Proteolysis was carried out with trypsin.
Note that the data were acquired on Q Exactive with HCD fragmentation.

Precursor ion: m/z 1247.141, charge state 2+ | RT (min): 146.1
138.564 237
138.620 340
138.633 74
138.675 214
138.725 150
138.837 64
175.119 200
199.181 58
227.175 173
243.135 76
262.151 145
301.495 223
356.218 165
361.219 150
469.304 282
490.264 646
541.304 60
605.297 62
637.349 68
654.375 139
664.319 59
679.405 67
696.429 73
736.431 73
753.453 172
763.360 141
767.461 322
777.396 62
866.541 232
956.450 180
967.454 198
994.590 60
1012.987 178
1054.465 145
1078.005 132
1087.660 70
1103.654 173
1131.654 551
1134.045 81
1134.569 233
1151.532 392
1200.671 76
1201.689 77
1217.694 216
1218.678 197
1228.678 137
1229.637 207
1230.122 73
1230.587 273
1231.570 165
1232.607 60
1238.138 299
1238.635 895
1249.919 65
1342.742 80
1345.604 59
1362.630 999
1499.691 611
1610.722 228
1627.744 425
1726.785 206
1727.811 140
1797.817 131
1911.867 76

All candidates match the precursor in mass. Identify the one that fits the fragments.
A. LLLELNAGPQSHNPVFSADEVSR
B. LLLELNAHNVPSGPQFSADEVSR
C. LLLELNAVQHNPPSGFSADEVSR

(C)

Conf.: strong, 95%
Marked peaks: y1 at 175.119, a2 at 199.181, b2 at 227.175, int. LE at 243.135, y2 at 262.151, int. LLE at 356.218, y3 at 361.219, b4 at 469.304, y4 at 490.264, y5 at 605.297, b6-NH3 at 679.405, b6 at 696.429, y7 at 763.360, b7 at 767.461, b8 at 866.541, y18++ at 956.450, y9 at 967.454, b9 at 994.590, y19++ at 1012.987, y10 at 1054.465, a10 at 1103.654, b10 at 1131.654, y21++ at 1134.045, y11 at 1151.532, b11-NH3 at 1228.678, y12-H2O at 1230.587, y12-NH3 at 1231.570, p-H2O++ at 1238.138, p-NH3++ at 1238.635, b12 at 1342.742, y13-NH3 at 1345.604, y13 at 1362.630, y14 at 1499.691, y15-NH3 at 1610.722, y15 at 1627.744, y16 at 1726.785, y17 at 1797.817, y18 at 1911.867